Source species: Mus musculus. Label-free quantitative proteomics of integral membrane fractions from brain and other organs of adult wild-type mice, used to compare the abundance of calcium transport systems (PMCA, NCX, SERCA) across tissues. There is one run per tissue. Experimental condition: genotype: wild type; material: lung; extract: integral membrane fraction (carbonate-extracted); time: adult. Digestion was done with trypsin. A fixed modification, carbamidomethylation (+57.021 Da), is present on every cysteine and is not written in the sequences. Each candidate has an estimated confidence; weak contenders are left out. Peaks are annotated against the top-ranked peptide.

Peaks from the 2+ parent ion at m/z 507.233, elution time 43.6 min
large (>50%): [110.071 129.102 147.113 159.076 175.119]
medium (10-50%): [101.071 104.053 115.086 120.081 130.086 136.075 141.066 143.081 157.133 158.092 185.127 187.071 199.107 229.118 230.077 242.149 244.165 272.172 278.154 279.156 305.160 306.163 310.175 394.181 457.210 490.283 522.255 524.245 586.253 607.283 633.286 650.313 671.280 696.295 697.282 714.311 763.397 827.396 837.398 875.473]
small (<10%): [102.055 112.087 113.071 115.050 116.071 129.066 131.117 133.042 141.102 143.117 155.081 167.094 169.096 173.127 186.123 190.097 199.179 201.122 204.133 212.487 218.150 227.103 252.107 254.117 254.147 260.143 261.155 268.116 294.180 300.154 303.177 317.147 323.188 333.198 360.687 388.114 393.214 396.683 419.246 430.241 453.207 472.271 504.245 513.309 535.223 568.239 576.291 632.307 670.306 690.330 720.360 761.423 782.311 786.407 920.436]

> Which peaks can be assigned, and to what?
147.113: y1 +K
310.175: y2 +Y
457.210: y3 +M[Oxidation]
586.253: y4 +E
714.311: y5 +Q
827.396: y6 +L
187.071: b2 +DA
300.154: b3 +L
129.102: y1-H2O
130.086: y1-NH3
393.214: y3-CH4SO
522.255: y4-CH4SO
568.239: y4-H2O
650.313: y5-CH4SO
696.295: y5-H2O
697.282: y5-NH3
763.397: y6-CH4SO
159.076: a2
101.071: imm(Q)
102.055: imm(E)
104.053: imm(M)
136.075: imm(Y)

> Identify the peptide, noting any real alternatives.
1. DALQEM[Oxidation]YK (0.99)

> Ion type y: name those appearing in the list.
y1, y2, y3, y4, y5 and y6.

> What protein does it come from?
1-acyl-sn-glycerol-3-phosphate acyltransferase gamma (Agpat3, Q9D517), residues 282 to 289.